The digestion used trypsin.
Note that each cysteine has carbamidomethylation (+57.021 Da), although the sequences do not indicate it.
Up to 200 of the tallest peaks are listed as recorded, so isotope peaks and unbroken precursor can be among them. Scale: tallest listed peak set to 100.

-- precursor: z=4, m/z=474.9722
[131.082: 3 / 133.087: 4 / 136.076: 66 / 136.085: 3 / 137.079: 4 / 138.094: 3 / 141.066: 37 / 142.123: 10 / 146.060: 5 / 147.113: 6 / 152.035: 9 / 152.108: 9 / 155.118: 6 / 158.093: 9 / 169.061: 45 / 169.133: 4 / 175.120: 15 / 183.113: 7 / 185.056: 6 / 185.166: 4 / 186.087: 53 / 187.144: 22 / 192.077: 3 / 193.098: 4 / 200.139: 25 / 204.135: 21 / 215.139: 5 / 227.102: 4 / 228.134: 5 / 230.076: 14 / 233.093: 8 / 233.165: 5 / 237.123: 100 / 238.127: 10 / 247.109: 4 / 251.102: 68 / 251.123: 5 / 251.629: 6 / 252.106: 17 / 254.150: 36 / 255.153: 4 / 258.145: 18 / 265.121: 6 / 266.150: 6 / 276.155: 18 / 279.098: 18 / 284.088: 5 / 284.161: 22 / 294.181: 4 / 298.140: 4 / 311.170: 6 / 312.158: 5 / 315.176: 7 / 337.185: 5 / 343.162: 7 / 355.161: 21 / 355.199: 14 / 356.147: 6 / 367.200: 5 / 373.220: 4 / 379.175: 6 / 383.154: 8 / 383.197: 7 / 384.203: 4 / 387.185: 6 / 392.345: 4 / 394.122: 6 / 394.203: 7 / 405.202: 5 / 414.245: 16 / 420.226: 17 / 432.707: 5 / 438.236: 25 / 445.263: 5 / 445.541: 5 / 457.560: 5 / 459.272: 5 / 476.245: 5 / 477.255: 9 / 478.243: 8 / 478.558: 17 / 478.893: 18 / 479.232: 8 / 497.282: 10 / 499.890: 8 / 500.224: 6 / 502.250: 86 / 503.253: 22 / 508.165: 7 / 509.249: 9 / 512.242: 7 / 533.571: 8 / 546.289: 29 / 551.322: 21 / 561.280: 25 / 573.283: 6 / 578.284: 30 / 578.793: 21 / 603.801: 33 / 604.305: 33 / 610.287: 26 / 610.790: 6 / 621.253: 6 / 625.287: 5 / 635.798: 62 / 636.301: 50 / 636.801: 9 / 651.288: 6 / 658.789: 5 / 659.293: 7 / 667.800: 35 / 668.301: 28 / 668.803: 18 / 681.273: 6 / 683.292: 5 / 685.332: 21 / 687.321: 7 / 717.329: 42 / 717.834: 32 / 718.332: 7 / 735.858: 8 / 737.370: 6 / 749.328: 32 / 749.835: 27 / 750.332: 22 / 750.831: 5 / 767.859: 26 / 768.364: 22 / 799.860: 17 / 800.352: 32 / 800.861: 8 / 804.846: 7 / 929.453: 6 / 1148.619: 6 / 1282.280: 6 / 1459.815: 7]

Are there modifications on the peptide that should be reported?
Yes: oxidation on M12 and oxidation on M14.

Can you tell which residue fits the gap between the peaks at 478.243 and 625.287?
The step is 147.044; methionine (M) with oxidation has residue mass 147.035 and matches it.

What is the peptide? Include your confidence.
#1 ANLTYDSDRVHM(ox)VM(ox)GR | very strong, 99%

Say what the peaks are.
y(1) at 175.12; y(3) at 379.18; y(4) at 478.24; y(5) at 625.29; y(8) 2+ at 509.25; y(10) 2+ at 610.29; y(11) 2+ at 667.80; y(11) 3+ at 445.54; y(12) 2+ at 749.33; y(12) 3+ at 499.89; y(13) 2+ at 799.86; y(13) 3+ at 533.57; b(2) at 186.09; y(3)-CH4SO at 315.18; y(4)-CH4SO at 414.25; y(5)-CH4SO at 561.28; y(8)-CH4SO 2+ at 477.26; y(10)-CH4SO 2+ at 578.28; y(11)-CH4SO 2+ at 635.80; y(11)-H2O 2+ at 658.79; y(11)-NH3 2+ at 659.29; y(12)-CH4SO 2+ at 717.33; y(13)-CH4SO 2+ at 767.86; b(2)-NH3 at 169.06; b(4)-NH3 at 383.20; a(2) at 158.09; imm. Y at 136.08; imm. Y isotope at 137.08; y(12) 3+ isotope at 500.22; y(10) 2+ isotope at 610.79; y(11)-CH4SO 2+ isotope at 636.30; y(11)-CH4SO 2+ 2nd isotope at 636.80; y(11) 2+ isotope at 668.30; y(11) 2+ 2nd isotope at 668.80; y(12)-CH4SO 2+ isotope at 717.83; y(12)-CH4SO 2+ 2nd isotope at 718.33; y(12) 2+ isotope at 749.84; y(12) 2+ 2nd isotope at 750.33; y(12) 2+ 3rd isotope at 750.83; y(13)-CH4SO 2+ isotope at 768.36